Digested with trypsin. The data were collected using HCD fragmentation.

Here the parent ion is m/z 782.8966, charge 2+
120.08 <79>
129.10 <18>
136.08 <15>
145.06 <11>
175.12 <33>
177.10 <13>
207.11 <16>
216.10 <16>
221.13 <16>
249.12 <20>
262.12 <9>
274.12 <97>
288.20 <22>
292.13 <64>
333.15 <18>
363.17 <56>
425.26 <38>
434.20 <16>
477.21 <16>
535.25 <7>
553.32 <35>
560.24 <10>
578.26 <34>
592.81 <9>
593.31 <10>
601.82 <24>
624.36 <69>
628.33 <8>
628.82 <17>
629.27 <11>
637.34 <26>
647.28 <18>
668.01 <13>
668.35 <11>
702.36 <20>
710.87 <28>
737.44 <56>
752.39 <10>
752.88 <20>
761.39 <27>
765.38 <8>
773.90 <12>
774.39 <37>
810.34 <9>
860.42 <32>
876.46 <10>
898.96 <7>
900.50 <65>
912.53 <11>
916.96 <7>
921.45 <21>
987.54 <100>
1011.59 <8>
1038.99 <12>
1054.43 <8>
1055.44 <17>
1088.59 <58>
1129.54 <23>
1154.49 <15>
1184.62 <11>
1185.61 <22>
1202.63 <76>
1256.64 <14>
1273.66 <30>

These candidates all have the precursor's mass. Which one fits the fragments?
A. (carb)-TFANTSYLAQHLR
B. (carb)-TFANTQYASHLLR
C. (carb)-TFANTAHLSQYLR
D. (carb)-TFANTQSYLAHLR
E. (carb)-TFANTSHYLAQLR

A, namely (carb)-TFANTSYLAQHLR. Matched b and y ions by option: 19 for A, 14 for B, 14 for C, 15 for D and 15 for E.

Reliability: 99%
Fragment assignments: 175.12 is y1; 288.20 is y2; 425.26 is y3; 553.32 is y4; 624.36 is y5; 737.44 is y6; 900.50 is y7; 987.54 is y8; 1088.59 is y9; 1202.63 is y10; 601.82 is y10^2; 1273.66 is y11; 637.34 is y11^2; 710.87 is y12^2; 145.06 is b1; 292.13 is b2; 363.17 is b3; 477.21 is b4; 578.26 is b5; 1184.62 is y10-H2O; 1185.61 is y10-NH3; 592.81 is y10-H2O^2; 593.31 is y10-NH3^2; 1256.64 is y11-NH3; 628.33 is y11-H2O^2; 628.82 is y11-NH3^2; 702.36 is y12-NH3^2; 274.12 is b2-H2O; 560.24 is b5-H2O; 647.28 is b6-H2O; 810.34 is b7-H2O; 773.90 is p-H2O^2; 774.39 is p-NH3^2; 216.10 is internal NT; 333.15 is internal FAN; 434.20 is internal FANT; 120.08 is imm. F; 136.08 is imm. Y